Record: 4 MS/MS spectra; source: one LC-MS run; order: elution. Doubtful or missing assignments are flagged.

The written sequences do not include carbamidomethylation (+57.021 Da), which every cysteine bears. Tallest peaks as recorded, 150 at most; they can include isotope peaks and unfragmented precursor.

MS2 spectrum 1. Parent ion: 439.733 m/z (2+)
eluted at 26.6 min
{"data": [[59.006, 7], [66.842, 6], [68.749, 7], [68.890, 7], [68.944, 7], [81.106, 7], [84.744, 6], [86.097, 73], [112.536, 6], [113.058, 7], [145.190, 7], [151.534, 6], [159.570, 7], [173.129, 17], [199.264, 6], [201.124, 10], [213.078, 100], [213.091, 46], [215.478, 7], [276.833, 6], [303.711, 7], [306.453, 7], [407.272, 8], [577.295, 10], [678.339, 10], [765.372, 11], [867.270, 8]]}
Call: ISTSDVTR
How sure: likely
Observed mass: 877.451 Da
Ions assigned:
  86.097 imm L/I
  173.129 a2
  765.372 y7
  201.124 b2
  577.295 y5
  678.339 y6

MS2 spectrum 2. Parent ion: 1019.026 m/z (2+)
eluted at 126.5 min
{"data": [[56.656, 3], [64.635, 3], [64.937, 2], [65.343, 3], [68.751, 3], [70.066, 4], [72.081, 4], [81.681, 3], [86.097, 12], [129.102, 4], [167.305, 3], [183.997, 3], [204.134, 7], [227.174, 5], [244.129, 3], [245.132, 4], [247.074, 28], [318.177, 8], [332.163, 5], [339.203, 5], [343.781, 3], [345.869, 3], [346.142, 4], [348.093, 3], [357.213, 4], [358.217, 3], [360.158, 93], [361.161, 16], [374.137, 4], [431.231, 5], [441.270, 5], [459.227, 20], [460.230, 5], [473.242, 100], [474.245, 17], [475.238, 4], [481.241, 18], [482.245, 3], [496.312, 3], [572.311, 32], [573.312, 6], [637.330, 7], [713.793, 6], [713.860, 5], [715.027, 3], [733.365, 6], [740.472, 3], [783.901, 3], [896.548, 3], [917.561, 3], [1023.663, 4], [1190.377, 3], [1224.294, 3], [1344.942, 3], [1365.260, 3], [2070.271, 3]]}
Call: DMIIVPEM[+15.9949]IGSVVGVYNGK
How sure: very likely
Explained intensity: 76% | Backbone bonds with an ion: 8 of 18 | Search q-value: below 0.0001 | Protein's organism: Cryptococcus neoformans | Observed mass: 2036.037 Da | Order not fixed by the main ion series: D1-M2, P6-V13, G14-V15, G18-K19
Ions assigned:
  473.242 b4
  360.158 b3
  572.311 b5
  247.074 b2
  481.241 y4
  474.245 b4 13C
  361.161 b3 13C
  86.097 imm L/I
  318.177 y3
  637.330 y6
  204.134 y2
  573.312 b5 13C
  733.365 y14^2
  227.174 int II
  332.163 a3
  70.066 imm P
  129.102 y1-H2O
  72.081 imm V
  374.137 int PEM[+15.9949]
  245.132 int MI
  357.213 int IGSV
  482.245 y4 13C
  358.217 int MII
  244.129 int GSV

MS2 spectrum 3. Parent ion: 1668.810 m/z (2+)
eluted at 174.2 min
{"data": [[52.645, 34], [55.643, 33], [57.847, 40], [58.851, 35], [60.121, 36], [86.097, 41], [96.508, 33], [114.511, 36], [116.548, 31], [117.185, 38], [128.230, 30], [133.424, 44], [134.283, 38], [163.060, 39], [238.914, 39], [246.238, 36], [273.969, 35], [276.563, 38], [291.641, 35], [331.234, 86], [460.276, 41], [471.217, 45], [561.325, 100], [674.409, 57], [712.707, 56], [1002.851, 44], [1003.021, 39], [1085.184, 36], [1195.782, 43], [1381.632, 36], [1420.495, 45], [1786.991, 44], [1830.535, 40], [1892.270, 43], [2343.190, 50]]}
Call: YGIDAANVGDEGGFAPNVSGAEESLELLTEAIK
How sure: toss-up
Observed mass: 3335.605 Da
Ions assigned:
  561.325 y5
  331.234 y3
  674.409 y6
  2343.190 y23-H2O
  86.097 imm L/I
  460.276 y4

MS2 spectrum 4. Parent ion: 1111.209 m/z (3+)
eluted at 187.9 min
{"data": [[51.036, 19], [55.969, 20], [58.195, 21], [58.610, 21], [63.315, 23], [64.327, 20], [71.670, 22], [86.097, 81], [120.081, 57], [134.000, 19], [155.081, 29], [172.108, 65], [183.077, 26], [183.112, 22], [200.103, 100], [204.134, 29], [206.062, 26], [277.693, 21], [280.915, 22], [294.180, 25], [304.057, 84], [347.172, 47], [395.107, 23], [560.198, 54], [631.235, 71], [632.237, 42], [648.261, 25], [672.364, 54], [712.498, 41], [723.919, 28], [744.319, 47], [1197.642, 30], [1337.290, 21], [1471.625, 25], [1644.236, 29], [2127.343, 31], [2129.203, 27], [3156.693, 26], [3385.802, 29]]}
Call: QAFDDAIAELDTLSEESYKDSTLIM[+15.9949]QLLR
How sure: toss-up
Observed mass: 3330.605 Da
Ions assigned:
  200.103 b2
  86.097 imm L/I
  631.235 b6-NH3
  172.108 a2
  120.081 imm F
  560.198 b5-NH3
  744.319 b7-NH3
  347.172 b3
  632.237 b6-NH3 13C
  183.077 b2-NH3
  648.261 b6

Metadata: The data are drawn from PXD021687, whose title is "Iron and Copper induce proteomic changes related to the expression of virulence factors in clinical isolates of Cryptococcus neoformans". This sample is of Cryptococcus neoformans VNI origin. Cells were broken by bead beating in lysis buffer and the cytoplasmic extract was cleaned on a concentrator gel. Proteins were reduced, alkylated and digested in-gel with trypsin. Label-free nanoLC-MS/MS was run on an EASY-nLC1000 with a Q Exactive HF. The sample: strain: clinical isolate 2807 (VNI); material: cytoplasmic protein extract of yeast cells; medium: minimal medium. The peptides result from digestion with trypsin. Recorded on Q Exactive HF.